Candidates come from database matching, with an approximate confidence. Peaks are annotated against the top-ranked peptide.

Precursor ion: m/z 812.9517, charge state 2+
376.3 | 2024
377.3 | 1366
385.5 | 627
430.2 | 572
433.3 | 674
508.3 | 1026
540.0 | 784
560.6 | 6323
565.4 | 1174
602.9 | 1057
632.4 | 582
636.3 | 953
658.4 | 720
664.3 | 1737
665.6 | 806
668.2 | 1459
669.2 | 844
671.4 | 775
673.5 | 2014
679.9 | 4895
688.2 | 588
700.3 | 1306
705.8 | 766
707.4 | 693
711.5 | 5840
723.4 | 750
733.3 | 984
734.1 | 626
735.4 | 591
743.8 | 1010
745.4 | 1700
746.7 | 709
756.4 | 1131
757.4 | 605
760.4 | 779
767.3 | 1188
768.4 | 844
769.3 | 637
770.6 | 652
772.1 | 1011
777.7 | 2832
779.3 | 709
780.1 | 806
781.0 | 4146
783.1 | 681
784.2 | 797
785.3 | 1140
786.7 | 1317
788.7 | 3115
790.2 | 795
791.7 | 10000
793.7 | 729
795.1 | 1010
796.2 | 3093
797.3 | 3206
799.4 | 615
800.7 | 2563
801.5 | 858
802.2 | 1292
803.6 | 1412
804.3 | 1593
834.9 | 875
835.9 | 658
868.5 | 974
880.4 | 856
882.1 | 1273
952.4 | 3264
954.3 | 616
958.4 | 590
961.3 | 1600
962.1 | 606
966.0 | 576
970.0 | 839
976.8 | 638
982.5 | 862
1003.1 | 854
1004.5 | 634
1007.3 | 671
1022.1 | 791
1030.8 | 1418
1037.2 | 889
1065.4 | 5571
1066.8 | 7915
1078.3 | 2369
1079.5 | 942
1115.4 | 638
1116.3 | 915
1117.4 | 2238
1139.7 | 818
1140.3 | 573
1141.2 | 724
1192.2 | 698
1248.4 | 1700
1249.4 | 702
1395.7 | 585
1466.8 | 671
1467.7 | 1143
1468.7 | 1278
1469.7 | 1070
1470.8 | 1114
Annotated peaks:
ion	m/z
y1+	376.3
y3+	560.6
y4+	673.5
y6+	961.3
y8+	1117.4
y9+	1248.4
b2+	508.3
b3+	565.4
b4+	664.3
b6+	952.4
b7+	1065.4
a4+	636.3
Suggested sequence: [TMT6plex]-FMGVC[Carbamidomethyl]QLPSK[TMT6plex] [0.99]
PTMs: a TMT 6/10/11-plex tag on the N-terminus, carbamidomethylation on C5 and a TMT 6/10/11-plex tag on K10
Chemical formula: C67[13C]8H123N15[15N]2O18S2
Monoisotopic mass: 1623.8883 Da
Precursor error: +0.4 ppm
Explained intensity: 20%
Backbone bonds with an ion: 7 of 9
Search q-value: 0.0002
Precursor neutral mass: 1623.889 Da

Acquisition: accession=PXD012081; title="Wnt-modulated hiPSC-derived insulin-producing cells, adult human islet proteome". The sample was prepared from Homo sapiens. Recorded for this sample: run type: fraction series; material: hiPSC-derived pancreatic endocrine cells and adult pancreatic islets (mixed in TMT pool); extract: basic pH reversed-phase peptide fraction. Enzyme used for proteolysis: trypsin. Acquisition: CID on Orbitrap Fusion. Fragment m/z values are accurate only to about 0.5.